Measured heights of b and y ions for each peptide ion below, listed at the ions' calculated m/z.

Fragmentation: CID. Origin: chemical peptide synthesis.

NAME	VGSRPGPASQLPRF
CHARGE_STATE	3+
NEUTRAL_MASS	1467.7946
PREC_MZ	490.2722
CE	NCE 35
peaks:
[525.788,100] b11^2
[685.370,97] y13^2
[419.240,94] y3
[656.860,60] y12^2
[469.246,49] b10^2
[532.324,47] y4
[361.701,28] b8^2
[405.217,28] b9^2
[660.383,17] y5
[722.394,17] b8
[535.293,15] y10^2
[374.211,14] y6^2
[747.415,14] y6
[613.344,12] y11^2
[652.365,12] b13^2
[322.187,11] y2
[400.230,9] b4
[458.256,9] y8^2
[809.426,9] b9
[326.182,7] b7^2
[166.086,5] y1
[818.452,5] y7
[937.485,5] b10
[266.666,4] y4^2
[554.305,4] b6
[651.357,4] b7
[157.097,3] b2
[210.124,3] y3^2
[330.695,3] y5^2
[574.315,3] b12^2

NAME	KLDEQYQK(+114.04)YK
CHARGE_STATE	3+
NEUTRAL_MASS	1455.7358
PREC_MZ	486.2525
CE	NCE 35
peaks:
[552.314,100] y3
[614.314,69] b5
[680.373,53] y4
[310.176,42] y2
[574.291,36] b8^2
[664.828,29] y9^2
[422.222,26] y5^2
[655.822,25] b9^2
[777.378,21] b6
[357.213,19] b3
[389.193,16] b6^2
[453.222,16] b7^2
[340.690,13] y4^2
[608.286,13] y8^2
[843.436,13] y5
[550.772,10] y7^2
[905.436,7] b7
[276.661,6] y3^2
[307.661,6] b5^2
[242.186,5] b2
[147.113,4] y1
[486.256,1] b4

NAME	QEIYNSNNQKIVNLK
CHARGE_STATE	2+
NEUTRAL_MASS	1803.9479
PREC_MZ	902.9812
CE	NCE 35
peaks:
[717.889,100] y12^2
[1431.723,97] b12
[838.952,94] y14^2
[371.193,89] b3
[374.240,72] y3
[473.308,72] y4
[829.928,67] b14^2
[773.386,58] b13^2
[849.374,53] b7
[774.431,42] y13^2
[1434.770,39] y12
[1545.766,36] b13
[1332.654,33] b11
[534.256,19] b4
[842.546,17] y7
[1658.850,17] b14
[716.365,14] b12^2
[1547.854,14] y13
[648.299,11] b5
[714.487,8] y6
[735.331,8] b6
[1157.664,8] y10
[258.108,6] b2
[478.798,6] y8^2
[535.819,6] y9^2
[579.336,6] y10^2
[636.357,6] y11^2
[963.417,6] b8
[1070.632,6] y9
[1219.570,6] b10
[1676.897,6] y14
[586.392,3] y5
[610.289,3] b10^2
[666.831,3] b11^2

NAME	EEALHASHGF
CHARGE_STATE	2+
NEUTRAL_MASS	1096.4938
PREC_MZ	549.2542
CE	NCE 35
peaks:
[655.295,100] y6
[466.715,75] b9^2
[518.236,70] y5
[420.212,58] y8^2
[839.416,35] y8
[438.204,31] b8^2
[447.199,29] y4
[328.151,28] y6^2
[768.379,22] y7
[484.733,20] y9^2
[580.273,20] b5
[360.167,18] y3
[223.108,17] y2
[651.310,17] b6
[330.130,16] b3
[875.401,14] b8
[384.693,12] y7^2
[738.342,10] b7
[932.422,10] b9
[443.214,9] b4
[259.092,7] b2
[166.086,6] y1
[259.622,2] y5^2